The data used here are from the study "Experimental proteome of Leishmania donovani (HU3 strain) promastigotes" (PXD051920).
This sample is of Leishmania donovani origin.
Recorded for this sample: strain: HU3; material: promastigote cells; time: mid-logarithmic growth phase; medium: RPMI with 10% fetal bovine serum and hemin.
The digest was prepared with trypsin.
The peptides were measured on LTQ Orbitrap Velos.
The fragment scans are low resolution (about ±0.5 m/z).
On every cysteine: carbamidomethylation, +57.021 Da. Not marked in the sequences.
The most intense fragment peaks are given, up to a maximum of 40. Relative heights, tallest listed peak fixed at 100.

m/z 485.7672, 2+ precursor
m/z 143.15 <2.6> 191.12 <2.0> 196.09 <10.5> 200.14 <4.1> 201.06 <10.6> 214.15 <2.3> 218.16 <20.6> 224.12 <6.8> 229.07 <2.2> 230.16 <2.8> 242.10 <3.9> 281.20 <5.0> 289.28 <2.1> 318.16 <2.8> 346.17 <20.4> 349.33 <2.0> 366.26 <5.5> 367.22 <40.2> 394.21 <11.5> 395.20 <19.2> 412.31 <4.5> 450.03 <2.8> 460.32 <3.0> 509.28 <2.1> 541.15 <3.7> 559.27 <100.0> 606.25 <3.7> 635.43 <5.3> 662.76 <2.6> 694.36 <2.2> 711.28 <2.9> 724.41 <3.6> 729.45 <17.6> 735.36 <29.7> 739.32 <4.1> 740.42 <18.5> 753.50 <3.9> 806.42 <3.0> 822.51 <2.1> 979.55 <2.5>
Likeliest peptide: QLGIPEDAK - 0.99
Chemical formula: C42H71N11O15; Error: +6.9 ppm; Cleavages seen: 4 of 8; Neutral mass: 969.520 Da
Peak labels: 218.16 y2, 559.27 y5, 729.45 y7, 242.10 b2, 412.31 b4, 509.28 b5, 753.50 b7, 200.14 y2-H2O, 201.06 y2-NH3, 224.12 b2-H2O, 281.20 b3-H2O, 394.21 b4-H2O, 395.20 b4-NH3, 735.36 b7-H2O, 806.42 b8-H2O, 214.15 a2